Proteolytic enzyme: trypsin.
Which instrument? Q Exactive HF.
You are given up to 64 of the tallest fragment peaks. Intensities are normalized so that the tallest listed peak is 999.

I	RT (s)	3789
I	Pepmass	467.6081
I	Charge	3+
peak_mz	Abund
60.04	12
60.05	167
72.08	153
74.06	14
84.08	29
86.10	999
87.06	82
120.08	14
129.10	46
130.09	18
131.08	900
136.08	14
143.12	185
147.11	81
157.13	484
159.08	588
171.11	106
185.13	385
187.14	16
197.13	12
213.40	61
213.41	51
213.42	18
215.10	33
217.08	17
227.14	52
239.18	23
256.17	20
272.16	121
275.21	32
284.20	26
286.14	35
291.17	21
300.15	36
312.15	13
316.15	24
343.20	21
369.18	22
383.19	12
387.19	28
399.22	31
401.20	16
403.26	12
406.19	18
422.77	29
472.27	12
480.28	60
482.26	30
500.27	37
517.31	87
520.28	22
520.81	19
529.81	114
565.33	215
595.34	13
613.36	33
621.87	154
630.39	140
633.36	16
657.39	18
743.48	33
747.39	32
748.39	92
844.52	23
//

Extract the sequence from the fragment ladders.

The 3+ precursor ion, m/z 467.6081, has neutral mass 1399.802 Da.

Reading the y ions from the C-terminus, with water plus a proton (19.018) as the start:
y1 147.11: +128.09 = K
y2 275.21: +128.10 = K
y3 403.26: +128.05 = Q
y4 517.31: +114.05 = N
y5 630.39: +113.08 = L/I
y6 743.48: +113.09 = L/I
y7 844.52: +101.04 = T
MH+ - last y ion: 556.29 = residues left unassigned

b ions in order from the N-terminus, measured from a proton (1.007):
b2 159.08: +158.07 = a gap, perhaps A + S, or G + T
b3 272.16: +113.08 = L/I
b4 343.20: +71.04 = A

b 343.20 plus y 844.52 differs from the neutral mass plus two protons by 214.10 = a gap, perhaps D + V

Together the steps give (158.07 Da)LA(214.10 Da)TLLNQKK, with each open stretch written as its mass. Read L as L or I.

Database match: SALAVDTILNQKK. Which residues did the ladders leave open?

SA accounts for the 158.07 gap (calc. 158.069).
VD accounts for the 214.10 gap (calc. 214.095).
Its calculated mass is 1399.803 Da, and the precursor gives 1399.802.

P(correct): 99%
Fragment ions: L/I immonium 86.10 | a2 131.08 | b2 159.08 | y10^2 565.33 | int. AV-28 143.12 | a1 60.05 | y11^2 621.87 | V immonium 72.08 | y5 630.39 | b3 272.16 | y9^2 529.81 | int. AV 171.11 | y4 517.31 | N immonium 87.06 | y1 147.11 | y8^2 480.28 | y1-18 129.10 | int. AVD 286.14 | int. VD 215.10 | y6 743.48 | y2 275.21 | int. LAVD 399.22 | y7^2 422.77 | K-17 immonium 84.08 | int. AVDT 387.19 | int. LAV 284.20 | int. VDT 316.15 | y7 844.52 | b4 343.20 | int. ALA 256.17 | y9-18^2 520.81 | y1-17 130.09 | y12^2 657.39 | int. DT 217.08 | y1^2 74.06 | y3 403.26
Apparently also in the isolation window: AIDLLDSGK (2+), giving b2 185.13 | y3 291.17 | b3 300.15 | y4 406.19 | y7 747.39